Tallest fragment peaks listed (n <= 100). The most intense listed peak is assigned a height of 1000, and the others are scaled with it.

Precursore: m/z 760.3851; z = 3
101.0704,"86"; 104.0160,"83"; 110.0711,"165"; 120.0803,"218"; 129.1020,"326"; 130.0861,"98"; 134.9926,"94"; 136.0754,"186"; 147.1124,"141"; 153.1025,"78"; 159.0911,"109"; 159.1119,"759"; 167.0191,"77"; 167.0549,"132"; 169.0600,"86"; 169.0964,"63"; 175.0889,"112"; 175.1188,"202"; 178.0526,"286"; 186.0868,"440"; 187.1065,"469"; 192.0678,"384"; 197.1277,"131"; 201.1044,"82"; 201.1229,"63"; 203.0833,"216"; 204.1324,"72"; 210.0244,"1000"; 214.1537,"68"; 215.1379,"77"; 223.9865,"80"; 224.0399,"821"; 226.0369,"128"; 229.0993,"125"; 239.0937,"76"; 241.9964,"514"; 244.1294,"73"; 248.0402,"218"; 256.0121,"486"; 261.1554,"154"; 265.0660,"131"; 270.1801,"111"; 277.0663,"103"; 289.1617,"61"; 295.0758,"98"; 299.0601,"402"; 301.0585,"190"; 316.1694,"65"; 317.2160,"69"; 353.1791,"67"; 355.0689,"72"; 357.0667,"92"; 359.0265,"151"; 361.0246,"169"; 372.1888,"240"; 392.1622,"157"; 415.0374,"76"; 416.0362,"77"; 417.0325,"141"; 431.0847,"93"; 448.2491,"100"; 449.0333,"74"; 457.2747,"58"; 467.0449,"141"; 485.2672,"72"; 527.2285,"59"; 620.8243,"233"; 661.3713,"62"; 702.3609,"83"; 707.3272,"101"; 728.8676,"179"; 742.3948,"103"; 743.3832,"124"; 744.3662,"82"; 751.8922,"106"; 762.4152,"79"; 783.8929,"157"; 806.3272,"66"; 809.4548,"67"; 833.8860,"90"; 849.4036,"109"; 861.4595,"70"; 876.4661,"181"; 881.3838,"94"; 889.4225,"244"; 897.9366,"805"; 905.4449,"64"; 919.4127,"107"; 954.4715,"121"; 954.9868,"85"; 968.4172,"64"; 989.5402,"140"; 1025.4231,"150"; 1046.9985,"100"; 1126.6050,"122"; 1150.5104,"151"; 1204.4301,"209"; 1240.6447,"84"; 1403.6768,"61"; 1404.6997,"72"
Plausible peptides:
#1 SVGQIPMYYNHLNTGRPFGK, probability 0.99
Modifications: none
Precursor error: +0.8 ppm
Share of listed intensity explained: 36%
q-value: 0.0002
Stretches of unproven order: S1-V2, G15-R16, P17-F18
Annotated peaks: y1 147.1124, y2 204.1324, y4 448.2491, y6 661.3713, y7 762.4152, y8 876.4661, y9 989.5402, y10 1126.6050, y11 1240.6447, y11++ 620.8243, y12++ 702.3609, y13++ 783.8929, y14++ 849.4036, y15++ 897.9366, y16++ 954.4715, y18++ 1046.9985, b2 187.1065, b3 244.1294, b4 372.1888, b5 485.2672, b12 1403.6768, y1-H2O 129.1020, y1-NH3 130.0861, y15-NH3++ 889.4225, b2-H2O 169.0964, a2 159.1119, a5 457.2747, int. PMY 392.1622, int. PMYYNH 806.3272, imm(Q) 101.0704, imm(H) 110.0711, imm(F) 120.0803, imm(Y) 136.0754

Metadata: Peptides were generated by digestion with trypsin. Instrument: Q Exactive HF.